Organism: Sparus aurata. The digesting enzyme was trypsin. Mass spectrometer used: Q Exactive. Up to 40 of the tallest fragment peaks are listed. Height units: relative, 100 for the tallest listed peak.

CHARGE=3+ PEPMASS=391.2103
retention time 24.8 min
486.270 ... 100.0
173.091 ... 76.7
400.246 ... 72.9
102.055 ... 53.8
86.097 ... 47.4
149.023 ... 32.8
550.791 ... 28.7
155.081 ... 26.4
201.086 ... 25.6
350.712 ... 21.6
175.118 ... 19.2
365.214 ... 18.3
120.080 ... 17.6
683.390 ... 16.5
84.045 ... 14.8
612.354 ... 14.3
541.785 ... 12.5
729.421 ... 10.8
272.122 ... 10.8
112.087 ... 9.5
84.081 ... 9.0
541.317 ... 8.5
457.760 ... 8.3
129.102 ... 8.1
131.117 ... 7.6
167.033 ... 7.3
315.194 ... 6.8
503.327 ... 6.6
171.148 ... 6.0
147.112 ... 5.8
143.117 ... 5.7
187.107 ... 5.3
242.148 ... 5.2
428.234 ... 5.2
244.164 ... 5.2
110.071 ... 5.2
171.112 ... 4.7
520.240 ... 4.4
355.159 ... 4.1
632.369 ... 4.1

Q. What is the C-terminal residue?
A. R (arginine).

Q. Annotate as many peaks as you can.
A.
175.118	y1 +R
315.194	y5++
350.712	y6++ +A
400.246	y7++ +V
457.760	y8++ +D
486.270	y9++ +G
550.791	y10++ +E
201.086	b2 +AE
428.234	y3-NH3
541.317	y4-NH3
612.354	y5-NH3
683.390	y6-NH3
541.785	y10-H2O++
173.091	a2
143.117	int. VA-CO
171.112	int. VA
242.148	int. VAA
272.122	int. GDV
84.045	immonium E-H2O
86.097	immonium L/I
102.055	immonium E
112.087	immonium R-NH3

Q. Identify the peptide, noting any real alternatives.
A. AEGDVAALNRR
Est. probability: 99%

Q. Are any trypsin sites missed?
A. The chain stayed uncut after R10, which makes 1.

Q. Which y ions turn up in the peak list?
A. y1, y5, y6, y7, y8, y9 and y10.

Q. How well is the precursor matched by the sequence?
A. The calculated m/z is 391.2108, so the error is -1.2 ppm.